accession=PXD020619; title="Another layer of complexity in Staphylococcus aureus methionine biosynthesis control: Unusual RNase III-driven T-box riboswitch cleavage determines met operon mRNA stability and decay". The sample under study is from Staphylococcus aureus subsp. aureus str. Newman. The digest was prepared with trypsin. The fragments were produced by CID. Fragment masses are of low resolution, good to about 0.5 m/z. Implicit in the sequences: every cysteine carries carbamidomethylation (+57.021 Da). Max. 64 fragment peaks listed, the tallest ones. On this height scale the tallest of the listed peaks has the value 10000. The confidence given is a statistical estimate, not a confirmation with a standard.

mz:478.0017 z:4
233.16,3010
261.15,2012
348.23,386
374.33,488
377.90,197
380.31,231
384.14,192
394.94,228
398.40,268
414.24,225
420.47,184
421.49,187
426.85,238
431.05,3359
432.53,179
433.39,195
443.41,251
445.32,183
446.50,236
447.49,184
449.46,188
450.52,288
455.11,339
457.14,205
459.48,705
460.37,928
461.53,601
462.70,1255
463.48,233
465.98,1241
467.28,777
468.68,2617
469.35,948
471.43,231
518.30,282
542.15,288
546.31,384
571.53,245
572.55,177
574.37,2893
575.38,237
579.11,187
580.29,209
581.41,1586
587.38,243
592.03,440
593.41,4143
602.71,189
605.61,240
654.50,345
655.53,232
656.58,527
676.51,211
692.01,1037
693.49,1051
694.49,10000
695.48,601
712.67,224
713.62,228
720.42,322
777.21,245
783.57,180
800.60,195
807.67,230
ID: MGPAGLAESHPHNIQITK[Label:13C(6)15N(2)], 0.95
Calculated monoisotopic mass: 1907.9767 Da
Bond coverage: 5 of 17
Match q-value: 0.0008
Species: Staphylococcus aureus
Stretches of unproven order: M1-G2, P3-G5, S9-K18
Marked peaks:
233.16,3010 [none]
261.15,2012 [none]
348.23,386 [none]
374.33,488 [none]
377.90,197 [none]
380.31,231 [none]
384.14,192 [none]
394.94,228 [none]
398.40,268 [none]
414.24,225 [b5]
420.47,184 [none]
421.49,187 [none]
426.85,238 [none]
431.05,3359 [none]
432.53,179 [none]
433.39,195 [none]
443.41,251 [none]
445.32,183 [none]
446.50,236 [none]
447.49,184 [none]
449.46,188 [none]
450.52,288 [none]
455.11,339 [none]
457.14,205 [none]
459.48,705 [none]
460.37,928 [none]
461.53,601 [none]
462.70,1255 [none]
463.48,233 [none]
465.98,1241 [none]
467.28,777 [none]
468.68,2617 [none]
469.35,948 [none]
471.43,231 [none]
518.30,282 [none]
542.15,288 [none]
546.31,384 [none]
571.53,245 [none]
572.55,177 [none]
574.37,2893 [y16+++]
575.38,237 [none]
579.11,187 [none]
580.29,209 [none]
581.41,1586 [none]
587.38,243 [none]
592.03,440 [y10++]
593.41,4143 [b12++ or y17+++]
602.71,189 [none]
605.61,240 [none]
654.50,345 [none]
655.53,232 [none]
656.58,527 [y11++]
676.51,211 [none]
692.01,1037 [y12++]
693.49,1051 [none]
694.49,10000 [none]
695.48,601 [none]
712.67,224 [none]
713.62,228 [none]
720.42,322 [none]
777.21,245 [none]
783.57,180 [none]
800.60,195 [none]
807.67,230 [none]